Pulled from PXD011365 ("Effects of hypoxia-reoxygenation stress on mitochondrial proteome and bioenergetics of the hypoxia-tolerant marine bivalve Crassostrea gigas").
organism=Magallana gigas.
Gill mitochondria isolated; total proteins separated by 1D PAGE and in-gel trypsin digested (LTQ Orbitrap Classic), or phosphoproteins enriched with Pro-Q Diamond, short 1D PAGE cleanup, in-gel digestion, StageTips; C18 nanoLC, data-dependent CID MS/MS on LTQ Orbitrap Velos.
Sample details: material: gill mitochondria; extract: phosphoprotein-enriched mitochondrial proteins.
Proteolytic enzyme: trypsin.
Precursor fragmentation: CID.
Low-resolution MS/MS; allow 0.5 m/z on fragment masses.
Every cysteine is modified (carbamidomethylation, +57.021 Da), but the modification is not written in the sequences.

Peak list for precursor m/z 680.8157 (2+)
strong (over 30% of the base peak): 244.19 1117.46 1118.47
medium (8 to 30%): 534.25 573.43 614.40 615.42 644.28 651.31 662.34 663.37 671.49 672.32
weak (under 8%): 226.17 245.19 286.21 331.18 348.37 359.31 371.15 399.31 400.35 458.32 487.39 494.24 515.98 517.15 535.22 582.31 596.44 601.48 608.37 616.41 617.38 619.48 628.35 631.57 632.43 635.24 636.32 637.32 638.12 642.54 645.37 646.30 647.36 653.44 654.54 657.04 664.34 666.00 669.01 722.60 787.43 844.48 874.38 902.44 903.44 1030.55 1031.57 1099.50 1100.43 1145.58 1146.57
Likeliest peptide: SQN[Deamidated]GEEVEKDPK (near certain, 98%)
Mods: deamidation on N3
Molecular formula: C55H89N15O25
Calculated mass: 1359.6154 Da
Precursor error: +1.1 ppm
Bonds covered: 5 of 11
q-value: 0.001
Stretches of unproven order: S1-Q2, G4-E8, P11-K12
Ions assigned: 226.17 [y2-H2O], 244.19 [y2], 331.18 [b3], 359.31 [y3], 371.15 [b4-NH3], 515.98 [y9^2], 573.43 [y10^2], 671.49 [prec-H2O^2], 874.38 [b8], 1030.55 [y9], 1031.57 [y9+i], 1099.50 [b10-H2O], 1117.46 [b10], 1118.47 [b10+i], 1145.58 [y10], 1146.57 [y10+i]